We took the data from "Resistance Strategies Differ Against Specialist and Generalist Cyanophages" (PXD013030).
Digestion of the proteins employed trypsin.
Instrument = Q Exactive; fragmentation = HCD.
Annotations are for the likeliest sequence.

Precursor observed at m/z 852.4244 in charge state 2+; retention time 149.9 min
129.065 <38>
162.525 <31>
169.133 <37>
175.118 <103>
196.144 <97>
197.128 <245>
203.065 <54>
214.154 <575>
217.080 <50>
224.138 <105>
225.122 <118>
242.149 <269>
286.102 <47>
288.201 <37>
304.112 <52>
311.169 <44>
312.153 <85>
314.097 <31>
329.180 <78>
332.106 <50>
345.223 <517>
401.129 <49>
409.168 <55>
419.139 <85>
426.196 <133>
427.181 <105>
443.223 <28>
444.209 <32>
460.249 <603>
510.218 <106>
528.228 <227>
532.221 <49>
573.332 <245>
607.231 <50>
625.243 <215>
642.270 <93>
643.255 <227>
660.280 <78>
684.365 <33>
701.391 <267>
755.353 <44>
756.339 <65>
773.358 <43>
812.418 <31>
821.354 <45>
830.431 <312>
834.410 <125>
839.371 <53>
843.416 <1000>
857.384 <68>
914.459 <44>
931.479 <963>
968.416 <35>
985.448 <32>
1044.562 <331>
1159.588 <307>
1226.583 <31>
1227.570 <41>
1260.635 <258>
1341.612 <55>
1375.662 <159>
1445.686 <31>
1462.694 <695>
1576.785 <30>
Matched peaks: parent-H2O++ (843.416); y8 (931.479); y13 (1462.694); y4 (460.249); a2 (214.154); y3 (345.223); y9 (1044.562); y7 (830.431); y10 (1159.588); b2 (242.149); y6 (701.391); y11 (1260.635); y5 (573.332); b5-NH3 (528.228); b6-NH3 (643.255); y12 (1375.662); b4-H2O (426.196); b2-NH3 (225.122); b2-H2O (224.138); b4-NH3 (427.181); y1 (175.118); b6-H2O (642.270); int. SDTD (419.139); b3-NH3 (312.153); b3 (329.180); b6 (660.280); b8-NH3 (857.384); b7-NH3 (756.339); b12-H2O (1341.612); int. SD (203.065); int. SDT (304.112); int. DTD (332.106); int. DT (217.080); int. SDT-H2O (286.102); b3-H2O (311.169); y8-NH3 (914.459); b7-H2O (755.353); b7 (773.358); b11-NH3 (1227.570); y2 (288.201); y6-NH3 (684.365); b9-H2O (985.448); b4 (444.209); y7-H2O (812.418); int. DTD-H2O (314.097); b11-H2O (1226.583); y4-NH3 (443.223)
Putative peptide: QLSDTDITEQIN(deam)GLR - very strong
Elemental formula: C70H118N20O29 | Calculated monoisotopic mass: 1702.8374 Da | Precursor error: -1.8 ppm | Explained intensity: 87% | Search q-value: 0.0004 | Order not fixed by the main ion series: Q1-L2